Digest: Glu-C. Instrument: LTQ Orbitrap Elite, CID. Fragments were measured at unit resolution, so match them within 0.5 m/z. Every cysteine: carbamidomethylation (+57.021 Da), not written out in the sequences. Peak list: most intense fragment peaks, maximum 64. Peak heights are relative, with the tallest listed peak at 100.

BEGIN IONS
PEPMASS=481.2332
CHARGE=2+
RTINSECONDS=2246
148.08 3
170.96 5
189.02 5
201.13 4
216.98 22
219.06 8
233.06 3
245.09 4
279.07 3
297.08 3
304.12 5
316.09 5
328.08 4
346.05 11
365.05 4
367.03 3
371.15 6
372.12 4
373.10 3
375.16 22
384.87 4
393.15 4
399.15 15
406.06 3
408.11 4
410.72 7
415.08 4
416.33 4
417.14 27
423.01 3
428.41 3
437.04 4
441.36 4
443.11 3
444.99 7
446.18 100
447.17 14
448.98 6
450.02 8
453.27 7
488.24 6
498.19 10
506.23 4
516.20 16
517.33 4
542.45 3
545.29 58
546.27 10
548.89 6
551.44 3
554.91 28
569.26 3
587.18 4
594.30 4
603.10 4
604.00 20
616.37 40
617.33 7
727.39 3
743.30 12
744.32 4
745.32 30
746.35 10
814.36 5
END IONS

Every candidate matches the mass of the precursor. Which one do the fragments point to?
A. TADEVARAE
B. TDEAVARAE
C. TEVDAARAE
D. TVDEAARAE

TDEAVARAE, option B. Matched b and y ions per candidate: 12 for A, 17 for B, 12 for C and 14 for D.

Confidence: 99%
Matched peaks: 148.08 y1+ | 189.02 a2+ | 201.13 y2-H2O+ | 216.98 b2+ | 219.06 y2+ | 328.08 b3-H2O+ | 346.05 b3+ | 375.16 y3+ | 399.15 b4-H2O+ | 417.14 b4+ | 446.18 y4+ | 447.17 y4+ 13C | 488.24 a5+ | 498.19 b5-H2O+ | 516.20 b5+ | 517.33 b5+ 13C | 545.29 y5+ | 546.27 y5+ 13C | 569.26 b6-H2O+ | 587.18 b6+ | 616.37 y6+ | 617.33 y6+ 13C | 727.39 y7-H2O+ | 743.30 b7+ | 744.32 b7+ 13C | 745.32 y7+ | 746.35 y7+ 13C | 814.36 b8+